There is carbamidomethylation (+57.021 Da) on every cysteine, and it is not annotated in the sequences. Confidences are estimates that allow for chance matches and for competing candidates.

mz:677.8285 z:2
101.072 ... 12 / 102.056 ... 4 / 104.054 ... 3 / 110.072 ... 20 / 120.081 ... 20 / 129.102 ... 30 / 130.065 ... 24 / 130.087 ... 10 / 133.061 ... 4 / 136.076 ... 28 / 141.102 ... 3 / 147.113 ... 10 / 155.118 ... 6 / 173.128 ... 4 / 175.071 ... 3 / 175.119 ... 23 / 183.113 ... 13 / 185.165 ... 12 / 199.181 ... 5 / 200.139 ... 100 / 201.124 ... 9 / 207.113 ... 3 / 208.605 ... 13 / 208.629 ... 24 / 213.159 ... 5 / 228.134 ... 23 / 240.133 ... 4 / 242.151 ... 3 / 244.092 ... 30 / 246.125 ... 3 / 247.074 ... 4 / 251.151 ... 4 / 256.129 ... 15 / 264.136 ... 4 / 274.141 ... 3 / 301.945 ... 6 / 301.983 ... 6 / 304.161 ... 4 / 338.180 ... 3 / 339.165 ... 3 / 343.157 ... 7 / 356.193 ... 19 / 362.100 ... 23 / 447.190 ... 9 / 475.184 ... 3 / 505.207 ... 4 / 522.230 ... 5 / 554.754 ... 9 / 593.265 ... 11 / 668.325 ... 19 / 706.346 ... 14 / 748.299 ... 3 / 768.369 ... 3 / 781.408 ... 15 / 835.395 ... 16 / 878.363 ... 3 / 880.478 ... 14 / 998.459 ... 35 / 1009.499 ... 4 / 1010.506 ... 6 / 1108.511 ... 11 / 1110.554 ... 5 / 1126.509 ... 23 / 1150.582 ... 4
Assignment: MDDIVLGYDSVK, probable, 90%
Calculated mass: 1353.6486 Da; Bonds covered: 6 of 11
Matched peaks: {"129.102": "y1-H2O+", "136.076": "immonium Y", "362.100": "b3+", "668.325": "y6+", "781.408": "y7+", "880.478": "y8+", "147.113": "y1+", "130.087": "y1-NH3+", "447.190": "a4+", "247.074": "b2+", "104.054": "immonium M", "475.184": "b4+"}

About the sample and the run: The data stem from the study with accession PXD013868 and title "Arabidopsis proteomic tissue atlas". Species: Arabidopsis thaliana. Experimental condition: strain: Columbia-0; genotype: wild type. The protease here was trypsin. Instrument: Q Exactive HF (fragmentation by HCD).